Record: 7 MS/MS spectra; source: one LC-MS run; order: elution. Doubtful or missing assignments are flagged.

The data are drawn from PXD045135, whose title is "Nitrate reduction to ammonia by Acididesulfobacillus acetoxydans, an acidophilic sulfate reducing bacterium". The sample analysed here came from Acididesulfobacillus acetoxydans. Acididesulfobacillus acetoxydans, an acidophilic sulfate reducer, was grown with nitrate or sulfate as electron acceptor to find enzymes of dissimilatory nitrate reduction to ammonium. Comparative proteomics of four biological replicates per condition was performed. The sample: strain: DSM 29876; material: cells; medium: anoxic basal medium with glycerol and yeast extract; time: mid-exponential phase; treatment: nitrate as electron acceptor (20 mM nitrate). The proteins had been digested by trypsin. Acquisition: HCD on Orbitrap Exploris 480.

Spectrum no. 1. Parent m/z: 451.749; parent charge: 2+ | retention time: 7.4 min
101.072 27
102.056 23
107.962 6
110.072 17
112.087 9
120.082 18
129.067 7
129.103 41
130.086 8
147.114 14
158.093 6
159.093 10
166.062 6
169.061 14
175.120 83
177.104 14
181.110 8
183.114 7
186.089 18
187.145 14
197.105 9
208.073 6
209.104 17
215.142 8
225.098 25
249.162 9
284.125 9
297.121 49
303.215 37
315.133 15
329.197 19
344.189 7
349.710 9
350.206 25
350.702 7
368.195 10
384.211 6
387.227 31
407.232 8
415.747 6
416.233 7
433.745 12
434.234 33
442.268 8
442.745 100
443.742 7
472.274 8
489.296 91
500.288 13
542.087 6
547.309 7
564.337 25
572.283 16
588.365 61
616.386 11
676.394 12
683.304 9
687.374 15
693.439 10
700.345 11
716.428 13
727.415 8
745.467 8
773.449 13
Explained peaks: y1 (175.120), y2 (303.215), y3 (489.296), y4 (588.365), y5 (716.428), y6 (773.449), y6++ (387.227), b3 (315.133), y1-NH3 (158.093), y3-NH3 (472.274), y5-NH3++ (350.206), b2-H2O (169.061), b3-H2O (297.121), a1 (102.056), precursor-H2O++ (442.745), int(GQ) (186.089), immonium Q (101.072), immonium R-NH3 (112.087), immonium W (159.093)
Interpretation: EGQVWKR (almost certain)
Cleavages seen: 6 of 6
Source protein: 1,4-alpha-glucan branching enzyme GlgB (glgB, A0A8S0Y483)
Observed mass: 901.483 Da
Residues the ladder does not order: none

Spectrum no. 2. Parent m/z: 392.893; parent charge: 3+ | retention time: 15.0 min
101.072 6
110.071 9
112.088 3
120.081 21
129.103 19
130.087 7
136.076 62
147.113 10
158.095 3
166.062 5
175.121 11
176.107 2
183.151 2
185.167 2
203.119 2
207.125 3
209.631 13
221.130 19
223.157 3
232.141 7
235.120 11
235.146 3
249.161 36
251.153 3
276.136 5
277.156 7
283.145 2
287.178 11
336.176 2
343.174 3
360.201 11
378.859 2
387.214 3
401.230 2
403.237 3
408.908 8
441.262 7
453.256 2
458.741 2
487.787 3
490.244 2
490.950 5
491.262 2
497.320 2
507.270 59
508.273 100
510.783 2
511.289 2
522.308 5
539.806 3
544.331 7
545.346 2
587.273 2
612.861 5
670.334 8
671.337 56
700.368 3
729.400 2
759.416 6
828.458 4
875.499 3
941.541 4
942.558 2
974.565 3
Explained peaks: y1 (175.121), y3++ (209.631), y9++ (510.783), b5 (497.320), b5++ (249.161), b7 (759.416), y1-NH3 (158.095), y3-NH3 (401.230), precursor-NH3+++ (387.214), immonium R-NH3 (112.088), immonium F (120.081), y9++ isotope (511.289)
Interpretation: RLGGIFDSRR (highly likely)
Cleavages seen: 4 of 9
Source protein: siroheme decarboxylase (DEACI_2422, A0A8S0WP75)
Observed mass: 1175.657 Da
Residues the ladder does not order: L2-I5, F6-D7, S8-R9

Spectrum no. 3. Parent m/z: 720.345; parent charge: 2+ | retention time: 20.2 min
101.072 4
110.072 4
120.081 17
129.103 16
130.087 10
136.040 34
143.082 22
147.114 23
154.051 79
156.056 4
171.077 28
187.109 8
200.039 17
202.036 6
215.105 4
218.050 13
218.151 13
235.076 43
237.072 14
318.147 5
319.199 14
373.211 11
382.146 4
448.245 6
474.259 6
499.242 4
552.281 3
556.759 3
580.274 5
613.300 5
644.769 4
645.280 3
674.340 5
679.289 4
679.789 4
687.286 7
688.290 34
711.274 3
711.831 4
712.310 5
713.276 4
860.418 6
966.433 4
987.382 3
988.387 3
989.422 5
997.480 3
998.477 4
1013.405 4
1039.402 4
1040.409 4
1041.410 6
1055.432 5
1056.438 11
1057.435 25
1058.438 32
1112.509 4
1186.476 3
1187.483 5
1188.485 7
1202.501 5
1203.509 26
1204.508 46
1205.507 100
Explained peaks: y1 (147.114), y3 (373.211), y4 (474.259), y6 (674.340), y7 (860.418), y8 (997.480), y8++ (499.242), y9 (1112.509), y9++ (556.759), y10++ (613.300), b2 (215.105), b5 (580.274), b8 (966.433), y1-H2O (129.103), y1-NH3 (130.087), a2 (187.109), a5 (552.281), precursor-NH3++ (711.831), immonium H (110.072), y8 isotope (998.477)
Interpretation: DVIDHWAETPEK (highly likely)
Cleavages seen: 8 of 11
Source protein: AMP-dependent synthetase/ligase (DEACI_2845, A0A8S0WGT2)
Observed mass: 1438.675 Da
Residues the ladder does not order: D1-V2, A7-E8, P10-E11

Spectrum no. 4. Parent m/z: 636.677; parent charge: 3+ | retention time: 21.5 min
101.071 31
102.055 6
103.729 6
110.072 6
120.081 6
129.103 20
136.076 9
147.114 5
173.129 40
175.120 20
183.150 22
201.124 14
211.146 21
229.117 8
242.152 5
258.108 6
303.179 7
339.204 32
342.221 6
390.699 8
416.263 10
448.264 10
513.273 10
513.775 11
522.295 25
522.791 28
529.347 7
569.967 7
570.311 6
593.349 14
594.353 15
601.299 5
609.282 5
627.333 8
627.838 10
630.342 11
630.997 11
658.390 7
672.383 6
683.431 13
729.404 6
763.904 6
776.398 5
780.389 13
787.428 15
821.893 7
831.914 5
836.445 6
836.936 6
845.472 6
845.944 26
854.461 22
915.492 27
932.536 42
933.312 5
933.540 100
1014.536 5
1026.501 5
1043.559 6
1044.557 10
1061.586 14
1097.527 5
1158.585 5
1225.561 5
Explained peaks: y1 (175.120), y6 (683.431), y6++ (342.221), y12++ (729.404), y14+++ (569.967), b2 (201.124), b9 (1097.527), y14-NH3++ (845.944), b14-H2O++ (780.389), a2 (173.129), precursor-NH3+++ (630.997), int(IQP) (339.204), immonium Q (101.071), immonium F (120.081), immonium Y (136.076)
Interpretation: SISYDDRFIQPAAIRR (highly likely)
Cleavages seen: 5 of 15
Source protein: ATPase involved in chromosome partitioning (DEACI_0310, A0A8S0W5B9)
Observed mass: 1907.009 Da
Residues the ladder does not order: S1-I2, S3-Y4, D5-I9, P11-R15

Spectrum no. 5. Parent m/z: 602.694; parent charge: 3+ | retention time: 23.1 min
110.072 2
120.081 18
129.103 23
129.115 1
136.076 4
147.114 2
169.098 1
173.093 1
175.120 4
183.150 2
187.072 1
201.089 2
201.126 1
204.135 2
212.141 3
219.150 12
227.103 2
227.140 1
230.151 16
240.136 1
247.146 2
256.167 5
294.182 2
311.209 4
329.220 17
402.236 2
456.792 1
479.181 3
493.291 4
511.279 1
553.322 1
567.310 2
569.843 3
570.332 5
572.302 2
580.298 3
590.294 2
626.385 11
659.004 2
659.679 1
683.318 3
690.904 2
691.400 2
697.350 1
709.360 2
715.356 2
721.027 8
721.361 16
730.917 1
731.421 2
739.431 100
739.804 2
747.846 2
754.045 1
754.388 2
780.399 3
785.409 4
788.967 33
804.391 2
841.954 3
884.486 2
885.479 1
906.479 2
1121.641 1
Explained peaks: y1 (175.120), y8++ (456.792), y10++ (569.843), y11++ (626.385), y12++ (690.904), y13++ (739.431), y13+++ (493.291), y14++ (788.967), b2 (230.151), b3 (329.220), b13++ (731.421), y10-NH3 (1121.641), y13-NH3++ (730.917), b2-H2O (212.141), b3-H2O (311.209), int(PE) (227.103), immonium R (129.115), y12++ isotope (691.400)
Interpretation: TKVPELPERLAVQVAR (almost certain)
Cleavages seen: 8 of 15
Source protein: ATPase associated with various cellular activities AAA 5 (DEACI_0222, A0A8S0X701)
Observed mass: 1805.060 Da
Residues the ladder does not order: T1-K2, P7-E8, R9-Q13, V14-A15

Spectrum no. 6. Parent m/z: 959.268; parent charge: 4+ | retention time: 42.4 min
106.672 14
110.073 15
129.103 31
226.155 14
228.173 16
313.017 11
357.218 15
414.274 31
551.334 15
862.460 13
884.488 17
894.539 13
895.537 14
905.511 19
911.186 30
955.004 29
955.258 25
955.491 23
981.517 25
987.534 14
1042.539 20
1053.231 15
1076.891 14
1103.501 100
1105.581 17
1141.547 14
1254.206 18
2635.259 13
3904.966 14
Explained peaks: y4 (414.274), y5 (551.334), y8 (894.539), y25+++ (911.186), b11 (1103.501), b22++ (1105.581), y1-H2O (129.103), y2-H2O (228.173), precursor-NH3++++ (955.004), int(PK) (226.155), int(VEK) (357.218), immonium H (110.073), y8 isotope (895.537), precursor-NH3++++ isotope (955.258)
Interpretation: SGGERIDATTDPKGAVANLVEKVFQENIIMVHPAVK (about even)
Observed mass: 3833.043 Da

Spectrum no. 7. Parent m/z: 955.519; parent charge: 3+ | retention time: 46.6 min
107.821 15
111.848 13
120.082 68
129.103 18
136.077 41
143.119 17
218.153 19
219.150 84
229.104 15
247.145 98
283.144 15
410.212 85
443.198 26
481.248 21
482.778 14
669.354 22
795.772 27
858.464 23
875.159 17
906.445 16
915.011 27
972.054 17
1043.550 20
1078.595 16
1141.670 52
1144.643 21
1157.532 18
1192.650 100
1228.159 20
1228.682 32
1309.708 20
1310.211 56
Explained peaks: y2 (218.153), y10 (1141.670), y15++ (858.464), y16++ (915.011), y19++ (1078.595), y21++ (1192.650), y22++ (1228.159), y23++ (1309.708), b2 (247.145), b3 (410.212), b4 (481.248), y1-H2O (129.103), a2 (219.150), int(PMDV) (443.198), immonium F (120.082), immonium Y (136.077), y23++ isotope (1310.211)
Interpretation: VFYAPMDVLLSETEKPQPDILFIAK (highly likely)
Cleavages seen: 8 of 24
Source protein: Restriction endonuclease type II-like (DEACI_1075, A0A8S0WEW8)
Observed mass: 2863.535 Da
Residues the ladder does not order: V1-F2, P5-M6, D7-L9, S11-K15, P16-I23, A24-K25